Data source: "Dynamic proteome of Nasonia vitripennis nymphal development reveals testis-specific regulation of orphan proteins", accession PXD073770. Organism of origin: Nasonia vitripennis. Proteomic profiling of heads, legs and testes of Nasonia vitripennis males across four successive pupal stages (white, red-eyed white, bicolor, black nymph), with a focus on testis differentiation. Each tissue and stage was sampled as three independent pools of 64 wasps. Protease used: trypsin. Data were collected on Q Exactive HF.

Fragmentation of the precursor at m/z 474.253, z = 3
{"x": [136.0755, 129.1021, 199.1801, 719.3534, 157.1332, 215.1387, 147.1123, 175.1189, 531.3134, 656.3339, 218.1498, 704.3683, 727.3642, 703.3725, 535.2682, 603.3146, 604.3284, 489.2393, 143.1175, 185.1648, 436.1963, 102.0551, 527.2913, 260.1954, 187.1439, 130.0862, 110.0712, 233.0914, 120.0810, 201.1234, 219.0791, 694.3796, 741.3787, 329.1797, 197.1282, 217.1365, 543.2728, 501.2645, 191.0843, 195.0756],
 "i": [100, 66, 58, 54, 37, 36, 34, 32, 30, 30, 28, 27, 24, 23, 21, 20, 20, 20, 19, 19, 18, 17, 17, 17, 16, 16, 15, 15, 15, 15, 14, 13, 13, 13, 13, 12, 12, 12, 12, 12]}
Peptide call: IRGEAEAYAIEAK
Probability correct: 0.99
Bond coverage: 6 of 12
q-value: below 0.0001
Source protein: Band 7 domain-containing protein (100122585, A0A7M7IVR6)
Species: Nasonia vitripennis
Fragment assignments: 102.0551 immonium E, 129.1021 y1-H2O, 130.0862 y1-NH3, 136.0755 immonium Y, 147.1123 y1, 201.1234 y2-NH3, 218.1498 y2, 329.1797 y3-H2O, 527.2913 b5, 531.3134 y5, 656.3339 b6, 694.3796 y6, 727.3642 b7